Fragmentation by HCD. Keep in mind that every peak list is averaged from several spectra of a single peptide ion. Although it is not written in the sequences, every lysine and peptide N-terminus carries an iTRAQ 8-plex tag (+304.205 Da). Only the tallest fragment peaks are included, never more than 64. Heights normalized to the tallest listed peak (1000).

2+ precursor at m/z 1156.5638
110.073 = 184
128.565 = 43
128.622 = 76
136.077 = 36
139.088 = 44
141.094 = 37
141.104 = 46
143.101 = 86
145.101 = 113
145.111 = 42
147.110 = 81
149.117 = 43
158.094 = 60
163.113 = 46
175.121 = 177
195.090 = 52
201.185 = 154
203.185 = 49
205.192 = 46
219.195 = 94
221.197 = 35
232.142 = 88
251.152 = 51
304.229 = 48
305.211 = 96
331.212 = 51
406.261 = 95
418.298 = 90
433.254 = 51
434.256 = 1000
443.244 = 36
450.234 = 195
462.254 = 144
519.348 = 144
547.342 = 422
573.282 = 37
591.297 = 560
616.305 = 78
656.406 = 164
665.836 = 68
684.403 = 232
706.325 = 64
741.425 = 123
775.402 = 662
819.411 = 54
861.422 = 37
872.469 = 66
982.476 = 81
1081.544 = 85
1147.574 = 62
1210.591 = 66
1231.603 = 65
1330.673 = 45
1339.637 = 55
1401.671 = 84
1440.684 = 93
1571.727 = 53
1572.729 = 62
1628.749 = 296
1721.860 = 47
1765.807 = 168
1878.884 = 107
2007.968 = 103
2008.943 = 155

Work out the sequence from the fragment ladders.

Precursor: m/z 1156.5638; charge: 2+; neutral mass: 2311.113 Da.

Beginning at water plus a proton (19.018), read the y ions from the C-terminus:
y1 175.121: +156.103 = R
y2 232.142: +57.021 = G
y3 331.212: +99.070 = V
y4 462.254: +131.042 = M
y5 591.297: +129.043 = E
y6 706.325: +115.028 = D
y7 819.411: +113.086 = L/I
y8 982.476: +163.065 = Y
y9 1081.544: +99.068 = V
y10 1210.591: +129.047 = E
y11 1339.637: +129.046 = E
y12 1440.684: +101.047 = T
y13 1571.727: +131.043 = M
y14 1628.749: +57.022 = G
y15 1765.807: +137.058 = H
y16 1878.884: +113.077 = L/I
How far from the last y ion to MH+? 433.24 = E with the terminal +304.21

b series, read from the N-terminus, beginning at a proton (1.007):
b1 434.256: +433.249 = E with the terminal +304.21
b2 547.342: +113.086 = L/I
b3 684.403: +137.061 = H
b4 741.425: +57.022 = G
b5 872.469: +131.044 = M
b 1231.603: +359.134 = a stretch that the mass alone does not identify
b 1330.673: +99.070 = V
b 1721.860: +391.187 = a stretch that the mass alone does not identify

Peptide match ELHGMTEEVYLDEMVGR; calc. mass 2311.113 Da. Caveat: nothing in these steps tells L from I.

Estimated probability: 99%
Identified fragments: 110.073 is H immonium; 136.077 is Y immonium; 158.094 is y1-NH3; 175.121 is y1; 195.090 is int(HG); 232.142 is y2; 251.152 is int(LH); 305.211 is tag ion; 331.212 is y3; 406.261 is a1; 434.256 is b1; 462.254 is y4; 519.348 is a2; 547.342 is b2; 573.282 is y5-H2O; 591.297 is y5; 616.305 is b8++; 656.406 is a3; 665.836 is b9++; 684.403 is b3; 706.325 is y6; 741.425 is b4; 819.411 is y7; 861.422 is b12++; 872.469 is b5; 982.476 is y8; 1081.544 is y9; 1147.574 is parent-H2O++; 1210.591 is y10; 1231.603 is b8; 1330.673 is b9; 1339.637 is y11; 1440.684 is y12; 1571.727 is y13; 1572.729 is y13 isotope; 1628.749 is y14; 1721.860 is b12; 1765.807 is y15; 1878.884 is y16